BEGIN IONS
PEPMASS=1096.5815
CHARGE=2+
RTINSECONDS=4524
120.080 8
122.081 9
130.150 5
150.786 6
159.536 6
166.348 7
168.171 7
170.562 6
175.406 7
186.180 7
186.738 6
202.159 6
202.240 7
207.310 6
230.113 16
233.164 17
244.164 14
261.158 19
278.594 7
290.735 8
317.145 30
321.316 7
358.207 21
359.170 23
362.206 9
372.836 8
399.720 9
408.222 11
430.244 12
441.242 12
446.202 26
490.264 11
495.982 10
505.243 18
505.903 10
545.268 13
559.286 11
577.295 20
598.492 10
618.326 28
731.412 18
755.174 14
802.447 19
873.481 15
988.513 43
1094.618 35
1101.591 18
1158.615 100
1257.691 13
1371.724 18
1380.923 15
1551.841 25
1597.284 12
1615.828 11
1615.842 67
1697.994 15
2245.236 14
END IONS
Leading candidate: FITQSPFNVGIDAAILM(+15.99)NPK (confidence 0.90)
Modified residues: oxidation on M17 | Monoisotopic mass: 2191.1347 Da | Bond coverage: 16 of 19 | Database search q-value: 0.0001 | Order not shown by the fragments: F1-I2, P6-F7, P19-K20
Annotation: y11 1158.615, y15 1615.842, y9 988.513, y11-CH4SO 1094.618, int(TQS) 317.145, y5 618.326, int(SPFN) 446.202, y15-CH4SO 1551.841, int(PFN) 359.170, y3 358.207, b5 577.295, b2 261.158, y7 802.447, y10 1101.591, y6 731.412, y13 1371.724, y4 505.243, a2 233.164, int(TQ) 230.113, y8 873.481, y2 244.164, y12 1257.691, y4-CH4SO 441.242, b5-H2O 559.286, b4 490.264, b3 362.206, immonium F 120.080

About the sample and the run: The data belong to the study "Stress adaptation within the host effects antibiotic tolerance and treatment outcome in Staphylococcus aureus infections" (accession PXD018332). Organism(s): Staphylococcus aureus. Conditions of this sample: extract: insoluble protein fraction, trypsin digest. Digestion enzyme: trypsin. The data come from Q Exactive.